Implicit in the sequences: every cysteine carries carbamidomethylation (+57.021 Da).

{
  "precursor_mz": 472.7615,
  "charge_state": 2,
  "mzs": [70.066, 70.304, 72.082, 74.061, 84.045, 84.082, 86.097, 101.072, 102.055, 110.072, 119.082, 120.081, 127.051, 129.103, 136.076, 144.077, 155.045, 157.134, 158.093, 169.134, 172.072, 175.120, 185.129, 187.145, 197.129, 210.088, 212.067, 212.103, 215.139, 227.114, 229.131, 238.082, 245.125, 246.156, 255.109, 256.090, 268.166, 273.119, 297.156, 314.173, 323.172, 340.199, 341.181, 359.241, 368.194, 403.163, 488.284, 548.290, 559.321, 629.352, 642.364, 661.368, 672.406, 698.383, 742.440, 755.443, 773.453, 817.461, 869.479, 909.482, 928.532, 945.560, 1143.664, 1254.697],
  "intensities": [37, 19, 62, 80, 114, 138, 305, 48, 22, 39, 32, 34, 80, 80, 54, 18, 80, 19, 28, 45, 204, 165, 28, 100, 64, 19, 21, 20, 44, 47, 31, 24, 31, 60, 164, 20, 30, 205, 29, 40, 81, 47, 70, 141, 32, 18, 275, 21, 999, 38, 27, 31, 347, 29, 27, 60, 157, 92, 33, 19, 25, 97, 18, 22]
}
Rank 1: GNTLAEIAR - 99%
Modifications: none
Formula: C39H69N13O14
Precursor error: -0.3 ppm
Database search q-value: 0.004
Source protein: Ribonuclease 3 (rnc, A0A6S5JP44)
Species: Enterobacter cloacae
Observed mass: 943.508 Da
Peak labels: imm(T) (74.06), imm(E-H2O) (84.05), imm(L/I) (86.10), imm(E) (102.06), a2 (144.08), b2-NH3 (155.05), int LA-CO (157.13), y1-NH3 (158.09), b2 (172.07), y1 (175.12), int LA (185.13), int TL-CO (187.15), int TL-H2O (197.13), int TL (215.14), y2-NH3 (229.13), a3 (245.13), y2 (246.16), b3-H2O (255.11), b3-NH3 (256.09), b3 (273.12), int LAE (314.17), y3 (359.24), b4-H2O (368.19), y4 (488.28), y5 (559.32), y6 (672.41), y7-H2O (755.44), y7 (773.45), y8-H2O (869.48)

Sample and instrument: Sample source (organism): Enterobacter cloacae. Conditions of this sample: strain: ATCC 23355; material: cell lysate; extract: streptavidin enrichment of click-labelled proteins. Peptides were generated by digestion with trypsin. Instrument used: Q Exactive Plus. Fragment m/z values are singly charged equivalents where a charge could be assigned, and as recorded otherwise.